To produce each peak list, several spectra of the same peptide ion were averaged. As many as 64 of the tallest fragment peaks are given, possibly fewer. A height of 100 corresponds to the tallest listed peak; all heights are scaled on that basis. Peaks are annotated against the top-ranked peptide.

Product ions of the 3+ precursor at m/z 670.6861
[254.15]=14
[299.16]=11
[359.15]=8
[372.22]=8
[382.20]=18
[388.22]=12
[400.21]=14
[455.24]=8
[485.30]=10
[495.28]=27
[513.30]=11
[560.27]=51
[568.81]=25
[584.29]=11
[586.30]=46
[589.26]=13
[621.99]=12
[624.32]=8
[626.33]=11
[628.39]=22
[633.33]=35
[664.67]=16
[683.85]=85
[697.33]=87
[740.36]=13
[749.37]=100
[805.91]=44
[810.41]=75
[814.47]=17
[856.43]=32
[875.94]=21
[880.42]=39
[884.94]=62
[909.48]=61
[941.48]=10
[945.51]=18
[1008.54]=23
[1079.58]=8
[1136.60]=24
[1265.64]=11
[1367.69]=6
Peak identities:
299.16 → b4
359.15 → int TEGA
372.22 → a5
382.20 → b5-H2O
388.22 → y3
400.21 → b5
455.24 → y8^2+
485.30 → a6
495.28 → b6-H2O
513.30 → b6
560.27 → y5
568.81 → y11^2+
624.32 → y12-H2O^2+
626.33 → b7-H2O
633.33 → y12^2+
664.67 → parent-H2O^3+
683.85 → y13^2+
697.33 → y6
740.36 → y14-H2O^2+
749.37 → y14^2+
805.91 → y15^2+
810.41 → y7
856.43 → y16^2+
875.94 → y17-H2O^2+
884.94 → y17^2+
909.48 → y8
941.48 → y18^2+
1008.54 → y9
1079.58 → y10
1136.60 → y11
1265.64 → y12
Peptide candidates:
  GALGTLMTEGAVVIHGDNVR (confident, 99%)
Modifications: none; Calculated mass: 2009.0364 Da; Cleavages seen: 15 of 19; Order taken from the database: G1-A2, G16-D17, N18-R20

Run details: Taxonomy: Zea mays. These are CID spectra.